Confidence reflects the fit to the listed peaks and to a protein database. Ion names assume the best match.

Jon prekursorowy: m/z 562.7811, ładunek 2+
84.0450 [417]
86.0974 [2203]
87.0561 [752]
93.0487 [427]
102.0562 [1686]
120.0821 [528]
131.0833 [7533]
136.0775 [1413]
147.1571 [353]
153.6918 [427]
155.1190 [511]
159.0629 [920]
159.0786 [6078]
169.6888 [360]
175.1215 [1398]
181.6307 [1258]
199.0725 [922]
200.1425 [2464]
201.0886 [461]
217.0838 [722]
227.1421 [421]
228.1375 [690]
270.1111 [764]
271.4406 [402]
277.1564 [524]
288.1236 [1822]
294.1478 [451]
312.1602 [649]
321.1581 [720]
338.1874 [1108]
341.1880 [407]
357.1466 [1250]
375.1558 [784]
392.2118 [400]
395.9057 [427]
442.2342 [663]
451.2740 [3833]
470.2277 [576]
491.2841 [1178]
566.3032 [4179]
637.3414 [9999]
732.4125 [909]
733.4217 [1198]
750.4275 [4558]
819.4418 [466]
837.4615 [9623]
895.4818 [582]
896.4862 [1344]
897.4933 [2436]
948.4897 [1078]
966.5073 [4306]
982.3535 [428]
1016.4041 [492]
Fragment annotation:
y1	175.1215
y2	338.1874
y3	451.2740
y4	566.3032
y5	637.3414
y6	750.4275
y7	837.4615
y8	966.5073
b2	159.0786
b3	288.1236
b4	375.1558
y2-NH3	321.1581
y6-H2O	732.4125
y8-H2O	948.4897
b3-H2O	270.1111
b4-H2O	357.1466
b5-H2O	470.2277
a2	131.0833
internal AE	201.0886
internal ES	217.0838
imm E-H2O	84.0450
imm L/I	86.0974
imm E	102.0562
imm Y	136.0775
Plausible peptides:
1) SAESLADLYR	0.99
Elemental formula: C48H77N13O18
Calculated mass: 1123.5510 Da
Error: -2.9 ppm
Cleavages seen: 8 of 9
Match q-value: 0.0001
Peptide ends: one end was not made by the enzyme

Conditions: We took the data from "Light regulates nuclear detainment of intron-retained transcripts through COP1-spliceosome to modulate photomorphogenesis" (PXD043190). The sample originates from Arabidopsis thaliana. Sample details: genotype: DCS1 overexpression (YFP tag); treatment: immunoprecipitation bait DCS1 (YFP tag). Digest: trypsin. These are HCD spectra acquired on Orbitrap Fusion.